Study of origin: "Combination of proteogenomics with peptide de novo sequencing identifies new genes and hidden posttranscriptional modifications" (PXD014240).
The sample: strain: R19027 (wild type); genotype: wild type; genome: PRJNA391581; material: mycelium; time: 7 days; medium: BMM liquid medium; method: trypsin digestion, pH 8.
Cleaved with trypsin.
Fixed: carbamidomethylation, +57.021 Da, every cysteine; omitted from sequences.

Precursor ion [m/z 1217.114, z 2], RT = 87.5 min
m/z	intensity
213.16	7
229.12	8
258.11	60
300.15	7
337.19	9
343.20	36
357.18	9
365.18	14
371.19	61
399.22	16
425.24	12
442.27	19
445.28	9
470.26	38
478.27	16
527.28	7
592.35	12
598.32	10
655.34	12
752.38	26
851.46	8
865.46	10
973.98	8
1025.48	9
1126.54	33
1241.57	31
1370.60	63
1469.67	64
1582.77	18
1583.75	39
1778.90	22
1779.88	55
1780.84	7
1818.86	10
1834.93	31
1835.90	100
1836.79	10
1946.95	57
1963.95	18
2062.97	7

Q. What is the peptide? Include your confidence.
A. AADLVQGPVLVEDTCLCFNALK (99%)

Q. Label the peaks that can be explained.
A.
int LV 213.16
int DL 229.12
b3 258.11
int ADL 300.15
a4 343.20
b4 371.19
int ADLV 399.22
a5 442.27
y4 445.28
b5 470.26
y5 592.35
b6 598.32
b7 655.34
y6 752.38
b9 851.46
y7 865.46
y17-NH3++ 973.98
y8 1025.48
y9 1126.54
y10 1241.57
y11 1370.60
y12 1469.67
y13 1582.77
y15 1778.90
y16-NH3 1818.86
y16 1835.90
y17-NH3 1946.95
y17 1963.95

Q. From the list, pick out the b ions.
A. b3, b4, b5, b6, b7 and b9.